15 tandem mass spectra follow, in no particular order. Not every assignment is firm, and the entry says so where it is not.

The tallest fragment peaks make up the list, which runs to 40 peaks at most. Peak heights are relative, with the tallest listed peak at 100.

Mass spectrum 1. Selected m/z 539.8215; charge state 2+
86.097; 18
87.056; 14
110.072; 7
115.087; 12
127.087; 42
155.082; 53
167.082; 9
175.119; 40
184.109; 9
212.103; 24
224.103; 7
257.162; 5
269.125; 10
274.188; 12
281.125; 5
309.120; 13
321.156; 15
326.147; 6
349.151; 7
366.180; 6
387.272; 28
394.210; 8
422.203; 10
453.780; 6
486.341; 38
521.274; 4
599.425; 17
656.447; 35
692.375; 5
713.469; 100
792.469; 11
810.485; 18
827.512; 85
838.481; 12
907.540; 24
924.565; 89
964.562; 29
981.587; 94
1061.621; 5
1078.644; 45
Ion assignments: [(175.12, "y1 +R"), (274.19, "y2 +V"), (387.27, "y3 +I"), (792.47, "y6 +NKY"), (692.38, "b6"), (257.16, "y2-NH3"), (1078.64, "p"), (86.10, "imm L/I"), (87.06, "imm N")]
Best candidate: KASNKYIVR
Confidence: 60%

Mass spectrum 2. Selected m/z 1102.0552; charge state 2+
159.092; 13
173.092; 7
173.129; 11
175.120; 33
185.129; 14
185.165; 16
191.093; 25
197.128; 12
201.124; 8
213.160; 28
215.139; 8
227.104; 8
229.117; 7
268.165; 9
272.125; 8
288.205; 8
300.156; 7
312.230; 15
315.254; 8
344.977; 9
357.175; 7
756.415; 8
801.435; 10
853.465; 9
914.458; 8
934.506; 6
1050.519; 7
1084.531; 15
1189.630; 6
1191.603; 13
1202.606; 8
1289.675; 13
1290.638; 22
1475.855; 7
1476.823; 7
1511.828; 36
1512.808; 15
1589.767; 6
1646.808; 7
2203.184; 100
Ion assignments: nothing assigned
Best candidate: no peptide assigned

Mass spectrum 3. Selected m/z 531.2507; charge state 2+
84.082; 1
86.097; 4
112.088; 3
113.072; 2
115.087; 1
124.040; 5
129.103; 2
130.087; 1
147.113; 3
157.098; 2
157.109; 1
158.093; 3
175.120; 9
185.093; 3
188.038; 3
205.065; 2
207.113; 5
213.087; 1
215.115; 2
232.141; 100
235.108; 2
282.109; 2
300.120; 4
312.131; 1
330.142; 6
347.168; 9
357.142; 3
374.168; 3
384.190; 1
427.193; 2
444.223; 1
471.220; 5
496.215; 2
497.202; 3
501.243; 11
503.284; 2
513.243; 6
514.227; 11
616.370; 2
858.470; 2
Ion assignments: nothing assigned
Best candidate: not identified

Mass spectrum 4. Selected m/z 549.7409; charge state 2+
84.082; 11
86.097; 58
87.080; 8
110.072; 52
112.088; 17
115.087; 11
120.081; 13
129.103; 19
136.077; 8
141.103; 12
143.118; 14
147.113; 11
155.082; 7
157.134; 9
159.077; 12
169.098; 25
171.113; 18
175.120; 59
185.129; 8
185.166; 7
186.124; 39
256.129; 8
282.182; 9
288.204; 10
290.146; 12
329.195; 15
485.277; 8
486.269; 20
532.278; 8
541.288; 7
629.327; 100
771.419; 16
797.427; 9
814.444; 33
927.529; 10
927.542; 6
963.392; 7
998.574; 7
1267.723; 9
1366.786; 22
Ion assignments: nothing assigned
Best candidate: not identified

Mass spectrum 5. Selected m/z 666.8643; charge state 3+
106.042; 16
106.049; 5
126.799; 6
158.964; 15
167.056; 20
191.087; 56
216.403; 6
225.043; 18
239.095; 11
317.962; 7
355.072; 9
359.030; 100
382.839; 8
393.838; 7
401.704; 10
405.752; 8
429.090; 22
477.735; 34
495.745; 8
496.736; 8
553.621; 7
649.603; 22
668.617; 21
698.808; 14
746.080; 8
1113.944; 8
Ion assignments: nothing assigned
Best candidate: no confident match

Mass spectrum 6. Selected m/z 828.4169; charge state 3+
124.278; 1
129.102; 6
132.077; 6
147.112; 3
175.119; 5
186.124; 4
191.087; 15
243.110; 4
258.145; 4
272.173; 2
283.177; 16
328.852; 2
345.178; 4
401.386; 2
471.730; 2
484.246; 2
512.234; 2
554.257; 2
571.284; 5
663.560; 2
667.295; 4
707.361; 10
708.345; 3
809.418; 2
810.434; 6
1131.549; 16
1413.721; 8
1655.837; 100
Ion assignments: nothing assigned
Best candidate: not identified

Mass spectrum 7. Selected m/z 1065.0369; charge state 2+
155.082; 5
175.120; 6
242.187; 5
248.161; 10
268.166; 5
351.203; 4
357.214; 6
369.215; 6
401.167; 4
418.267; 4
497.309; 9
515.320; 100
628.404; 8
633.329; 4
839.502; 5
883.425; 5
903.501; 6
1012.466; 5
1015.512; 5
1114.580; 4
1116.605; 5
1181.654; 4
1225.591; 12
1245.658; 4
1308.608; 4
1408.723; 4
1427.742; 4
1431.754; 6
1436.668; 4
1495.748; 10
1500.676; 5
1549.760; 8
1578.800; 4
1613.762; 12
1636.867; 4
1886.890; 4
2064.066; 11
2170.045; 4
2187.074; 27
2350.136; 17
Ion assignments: nothing assigned
Best candidate: no peptide assigned

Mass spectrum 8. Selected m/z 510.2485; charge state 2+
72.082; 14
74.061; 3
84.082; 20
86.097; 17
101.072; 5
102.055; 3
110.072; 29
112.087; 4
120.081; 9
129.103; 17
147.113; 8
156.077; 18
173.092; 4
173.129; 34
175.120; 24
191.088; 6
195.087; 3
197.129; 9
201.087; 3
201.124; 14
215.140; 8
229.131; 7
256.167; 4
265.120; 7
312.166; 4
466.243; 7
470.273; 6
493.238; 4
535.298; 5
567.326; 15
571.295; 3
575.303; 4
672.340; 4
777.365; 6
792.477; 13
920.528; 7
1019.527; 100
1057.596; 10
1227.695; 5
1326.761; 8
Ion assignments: [(147.11, "y1 +K"), (575.30, "y5"), (777.37, "y7 +SD"), (129.10, "y1-H2O"), (102.06, "a1"), (215.14, "a2"), (72.08, "imm V"), (84.08, "imm K-NH3"), (86.10, "imm L/I")]
Best candidate: ELSDAEVEK
Confidence: 75%

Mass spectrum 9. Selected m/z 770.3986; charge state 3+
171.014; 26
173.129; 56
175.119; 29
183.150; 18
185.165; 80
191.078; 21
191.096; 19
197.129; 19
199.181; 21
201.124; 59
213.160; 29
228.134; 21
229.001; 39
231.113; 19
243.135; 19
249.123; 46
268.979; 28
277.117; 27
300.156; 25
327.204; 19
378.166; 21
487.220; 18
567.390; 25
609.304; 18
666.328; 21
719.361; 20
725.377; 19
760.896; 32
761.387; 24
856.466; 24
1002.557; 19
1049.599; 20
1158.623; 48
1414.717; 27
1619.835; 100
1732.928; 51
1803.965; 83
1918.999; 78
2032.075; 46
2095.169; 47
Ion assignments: nothing assigned
Best candidate: unassigned

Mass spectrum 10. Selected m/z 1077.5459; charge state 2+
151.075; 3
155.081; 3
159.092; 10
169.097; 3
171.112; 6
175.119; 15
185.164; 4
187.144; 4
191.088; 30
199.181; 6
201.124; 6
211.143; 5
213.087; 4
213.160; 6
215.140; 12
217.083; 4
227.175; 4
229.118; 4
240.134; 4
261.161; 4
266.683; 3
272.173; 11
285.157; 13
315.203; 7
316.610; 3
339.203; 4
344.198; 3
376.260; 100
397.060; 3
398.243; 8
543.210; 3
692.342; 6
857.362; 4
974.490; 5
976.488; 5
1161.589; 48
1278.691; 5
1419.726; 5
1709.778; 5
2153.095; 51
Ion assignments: nothing assigned
Best candidate: unidentified

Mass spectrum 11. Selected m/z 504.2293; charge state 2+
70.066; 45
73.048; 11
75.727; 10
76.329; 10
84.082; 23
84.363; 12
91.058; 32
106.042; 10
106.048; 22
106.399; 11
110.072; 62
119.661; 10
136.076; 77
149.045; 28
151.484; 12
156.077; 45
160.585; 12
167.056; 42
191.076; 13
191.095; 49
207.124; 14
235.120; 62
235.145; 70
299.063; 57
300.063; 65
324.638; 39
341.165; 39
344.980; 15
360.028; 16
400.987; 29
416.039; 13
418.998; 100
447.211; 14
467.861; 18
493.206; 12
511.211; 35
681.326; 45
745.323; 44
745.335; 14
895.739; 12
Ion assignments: nothing assigned
Best candidate: none found

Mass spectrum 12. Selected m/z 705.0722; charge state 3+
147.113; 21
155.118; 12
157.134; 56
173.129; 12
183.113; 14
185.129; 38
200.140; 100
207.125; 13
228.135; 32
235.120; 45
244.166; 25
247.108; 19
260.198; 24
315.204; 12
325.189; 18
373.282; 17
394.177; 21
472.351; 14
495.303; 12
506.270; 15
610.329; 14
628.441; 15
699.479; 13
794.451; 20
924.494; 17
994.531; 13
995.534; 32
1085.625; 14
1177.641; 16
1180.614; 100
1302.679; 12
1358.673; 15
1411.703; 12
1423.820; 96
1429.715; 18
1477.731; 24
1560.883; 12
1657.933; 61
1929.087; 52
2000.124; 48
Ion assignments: nothing assigned
Best candidate: no peptide assigned

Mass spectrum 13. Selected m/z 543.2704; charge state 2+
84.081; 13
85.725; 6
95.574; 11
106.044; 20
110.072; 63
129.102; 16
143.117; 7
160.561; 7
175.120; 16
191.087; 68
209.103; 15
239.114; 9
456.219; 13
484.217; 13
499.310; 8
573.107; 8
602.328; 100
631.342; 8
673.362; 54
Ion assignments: [(175.12, "y1 +R"), (602.33, "y6"), (673.36, "y7 +A"), (484.22, "b5"), (456.22, "b10++"), (209.10, "internal-HA"), (239.11, "internal-TH"), (110.07, "imm H")]
Best candidate: SSTHAPAATSR
Confidence: 80%

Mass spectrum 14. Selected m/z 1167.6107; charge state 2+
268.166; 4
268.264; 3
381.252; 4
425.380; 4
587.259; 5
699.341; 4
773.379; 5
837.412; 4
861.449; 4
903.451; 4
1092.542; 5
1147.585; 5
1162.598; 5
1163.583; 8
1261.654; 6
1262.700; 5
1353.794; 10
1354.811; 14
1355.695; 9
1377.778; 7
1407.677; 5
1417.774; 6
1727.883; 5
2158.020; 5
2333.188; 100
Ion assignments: nothing assigned
Best candidate: no peptide assigned

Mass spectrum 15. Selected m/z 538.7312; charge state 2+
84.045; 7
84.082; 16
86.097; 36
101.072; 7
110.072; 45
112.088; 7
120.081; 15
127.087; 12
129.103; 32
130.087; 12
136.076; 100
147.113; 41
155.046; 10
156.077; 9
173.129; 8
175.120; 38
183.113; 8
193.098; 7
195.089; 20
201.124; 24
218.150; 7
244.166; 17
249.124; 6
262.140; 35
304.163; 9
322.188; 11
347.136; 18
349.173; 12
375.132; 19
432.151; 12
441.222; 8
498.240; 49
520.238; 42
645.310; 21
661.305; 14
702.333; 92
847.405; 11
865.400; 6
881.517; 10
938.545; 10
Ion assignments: nothing assigned
Best candidate: no confident match

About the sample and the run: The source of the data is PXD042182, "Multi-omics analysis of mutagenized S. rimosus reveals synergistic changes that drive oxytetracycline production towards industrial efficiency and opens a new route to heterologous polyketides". The biological material was derived from Streptomyces rimosus subsp. rimosus. Glass-bead lysis in ammonium bicarbonate, trifluoroethanol, DTT/iodoacetamide, trypsin digestion, SepPak cleanup; nanoLC C18 67 min gradient on Q Exactive Plus, data-dependent top 10 HCD; MaxQuant label-free quantification. The proteins underwent trypsin digestion. Processing: isotope clusters collapsed and converted to charge 1; other peaks left as measured.